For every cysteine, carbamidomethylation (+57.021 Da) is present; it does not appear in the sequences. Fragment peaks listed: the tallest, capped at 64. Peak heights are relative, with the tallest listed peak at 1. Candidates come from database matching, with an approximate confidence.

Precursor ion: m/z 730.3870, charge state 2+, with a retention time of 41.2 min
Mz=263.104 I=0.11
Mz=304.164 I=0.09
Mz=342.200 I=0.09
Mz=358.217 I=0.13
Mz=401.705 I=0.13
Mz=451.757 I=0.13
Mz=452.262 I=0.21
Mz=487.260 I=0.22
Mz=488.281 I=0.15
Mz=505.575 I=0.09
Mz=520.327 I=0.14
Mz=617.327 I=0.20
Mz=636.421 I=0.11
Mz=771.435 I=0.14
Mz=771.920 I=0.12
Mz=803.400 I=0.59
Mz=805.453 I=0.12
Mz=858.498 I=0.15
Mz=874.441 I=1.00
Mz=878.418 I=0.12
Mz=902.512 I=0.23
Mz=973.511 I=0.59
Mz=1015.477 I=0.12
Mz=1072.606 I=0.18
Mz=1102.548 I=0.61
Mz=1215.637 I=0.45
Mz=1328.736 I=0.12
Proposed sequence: MLLEVAWEALER (confidence 99%)
Formula: C66H106N16O19S | Mass error: +3.7 ppm | Bond coverage: 9 of 11 | Order taken from the database: A9-L10, E11-R12
What each peak is:
304.16: y2 +ER
488.28: y4 +AL
617.33: y5 +E
803.40: y6 +W
874.44: y7 +A
973.51: y8 +V
1102.55: y9 +E
1215.64: y10 +L
1328.74: y11 +L
358.22: b3 +MLL
487.26: b4 +E
342.20: int LEV

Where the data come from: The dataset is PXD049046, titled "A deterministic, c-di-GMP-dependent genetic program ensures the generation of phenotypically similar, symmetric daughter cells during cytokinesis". The sample was obtained from Myxococcus xanthus. The sample: material: cells; treatment: biotin 100 µM and cephalexin 35 µg/ml; time: 4 h; medium: 1% CTT liquid medium; extract: streptavidin enrichment of biotinylated proteins, on-bead tryptic digest. Proteolysis: trypsin. Precursors were fragmented using HCD; instrument: Orbitrap Exploris 480.